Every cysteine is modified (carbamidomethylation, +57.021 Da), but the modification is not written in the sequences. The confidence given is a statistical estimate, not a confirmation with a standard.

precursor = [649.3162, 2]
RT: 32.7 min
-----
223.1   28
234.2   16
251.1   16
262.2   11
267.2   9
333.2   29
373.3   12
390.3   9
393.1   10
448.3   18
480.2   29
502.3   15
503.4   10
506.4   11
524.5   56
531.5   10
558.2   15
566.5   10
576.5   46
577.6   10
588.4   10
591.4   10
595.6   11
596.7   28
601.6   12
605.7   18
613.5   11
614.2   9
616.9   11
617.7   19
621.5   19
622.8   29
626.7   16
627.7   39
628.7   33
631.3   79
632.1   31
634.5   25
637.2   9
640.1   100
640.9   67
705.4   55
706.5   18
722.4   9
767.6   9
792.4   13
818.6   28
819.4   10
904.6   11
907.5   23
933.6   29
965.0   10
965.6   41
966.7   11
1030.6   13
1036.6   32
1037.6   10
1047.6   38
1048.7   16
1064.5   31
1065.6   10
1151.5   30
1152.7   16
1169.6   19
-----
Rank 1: SYNDIEKDVSK
Est. probability: 99%
Not ruled out: none in contention
Chemical formula: C55H88N14O22
Monoisotopic mass: 1296.6198 Da
Precursor error: -1.5 ppm
Share of listed intensity explained: 43%
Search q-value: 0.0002
Protein match: Uncharacterized protein (NWMN_1435, A0A0H3K8Q2)
Peak identities:
| m/z | ion |
|---|---|
| 234.2 | y2 |
| 333.2 | y3 |
| 448.3 | y4 |
| 576.5 | y5 |
| 705.4 | y6 |
| 818.6 | y7 |
| 933.6 | y8 |
| 1047.6 | y9 |
| 524.5 | y9^2 |
| 251.1 | b2 |
| 480.2 | b4 |
| 722.4 | b6 |
| 1064.5 | b9 |
| 1151.5 | b10 |
| 223.1 | a2 |
| 640.1 | p-H2O^2 |
| 577.6 | y5 isotope |
| 706.5 | y6 isotope |
| 819.4 | y7 isotope |
| 1048.7 | y9 isotope |
| 1065.6 | b9 isotope |

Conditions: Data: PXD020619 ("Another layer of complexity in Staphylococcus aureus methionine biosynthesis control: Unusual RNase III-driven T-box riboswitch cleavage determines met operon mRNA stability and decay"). Source organism: Staphylococcus aureus subsp. aureus str. Newman. Glass-bead lysis, TCEP reduction, iodoacetamide alkylation, tryptic in-solution digest, C18 ZipTip desalting; nanoLC (20 cm C18, 180 min acetonitrile gradient) on Orbitrap Elite/Velos Pro, full scan at 60,000 resolution, top-20 CID MS/MS in ion trap. Sample details: strain: Newman; material: cells; medium: chemically defined medium without methionine; treatment: methionine addition after methionine deprivation; dose: 10 mM methionine; time: 60 min after methionine addition; method: Orbitrap Elite, label-free. Enzyme: trypsin. Fragment ions were generated by CID. Fragment tolerance: 0.5 m/z.